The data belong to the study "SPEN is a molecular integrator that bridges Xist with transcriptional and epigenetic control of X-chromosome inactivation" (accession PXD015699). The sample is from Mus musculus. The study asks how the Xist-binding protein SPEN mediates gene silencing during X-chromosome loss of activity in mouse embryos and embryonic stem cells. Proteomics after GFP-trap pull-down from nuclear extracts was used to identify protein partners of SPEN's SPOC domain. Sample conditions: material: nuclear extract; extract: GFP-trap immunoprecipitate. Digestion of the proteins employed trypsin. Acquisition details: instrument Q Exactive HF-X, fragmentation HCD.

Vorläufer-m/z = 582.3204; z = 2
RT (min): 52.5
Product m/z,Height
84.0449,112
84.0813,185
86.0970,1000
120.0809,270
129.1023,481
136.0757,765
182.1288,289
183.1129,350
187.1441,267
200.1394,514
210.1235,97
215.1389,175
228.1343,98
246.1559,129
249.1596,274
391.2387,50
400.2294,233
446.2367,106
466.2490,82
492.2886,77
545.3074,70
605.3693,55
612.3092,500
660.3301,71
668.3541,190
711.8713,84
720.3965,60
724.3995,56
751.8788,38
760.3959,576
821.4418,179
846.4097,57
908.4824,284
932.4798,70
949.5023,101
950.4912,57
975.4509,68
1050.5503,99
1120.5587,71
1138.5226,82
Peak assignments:
391.24: y3
492.29: y4
605.37: y5
720.40: y6
821.44: y7
949.50: y8
1050.55: y9
215.14: b2
129.10: y1-H2O
932.48: y8-NH3
466.25: y8-H2O 2+
187.14: a2
84.04: imm(Q-NH3)
84.08: imm(K-NH3)
86.10: imm(L/I)
Candidate: ITQTDLTMLK
Confidence: 0.99
Modifications: none
Intensity explained: 36%
Backbone bonds with an ion: 7 of 9
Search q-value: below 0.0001
Protein: Serine/threonine-protein kinase tousled-like 1 (Tlk1, Q8C0V0)
Taxon: Mus musculus
Precursor neutral mass: 1162.626 Da
Order taken from the database: M8-K10